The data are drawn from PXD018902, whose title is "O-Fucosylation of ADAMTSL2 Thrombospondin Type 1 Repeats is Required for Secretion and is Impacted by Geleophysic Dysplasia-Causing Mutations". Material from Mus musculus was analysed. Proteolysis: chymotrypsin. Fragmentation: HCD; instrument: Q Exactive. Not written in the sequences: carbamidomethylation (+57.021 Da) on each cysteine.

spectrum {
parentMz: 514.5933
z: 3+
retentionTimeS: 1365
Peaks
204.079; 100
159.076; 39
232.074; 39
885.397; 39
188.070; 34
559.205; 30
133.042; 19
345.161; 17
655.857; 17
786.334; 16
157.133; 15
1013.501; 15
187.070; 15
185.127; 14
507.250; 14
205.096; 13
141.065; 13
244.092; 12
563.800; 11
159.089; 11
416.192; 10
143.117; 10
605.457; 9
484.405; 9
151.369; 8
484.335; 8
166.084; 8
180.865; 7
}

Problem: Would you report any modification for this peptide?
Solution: No, there is none to report.

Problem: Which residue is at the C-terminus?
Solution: Tryptophan [W].

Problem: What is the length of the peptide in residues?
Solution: Peptide length = 13 residues.

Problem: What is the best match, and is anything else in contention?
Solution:
1) CALAIKVNLCGHW | 99%

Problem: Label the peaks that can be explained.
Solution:
133.042	a1
157.133	int(AL-28)
159.089	imm W
185.127	int(AL)
204.079	a2
205.096	y1
232.074	b2
345.161	b3
416.192	b4
507.250	y8^2
559.205	y4
563.800	y9^2
655.857	y11^2
786.334	y6
885.397	y7
1013.501	y8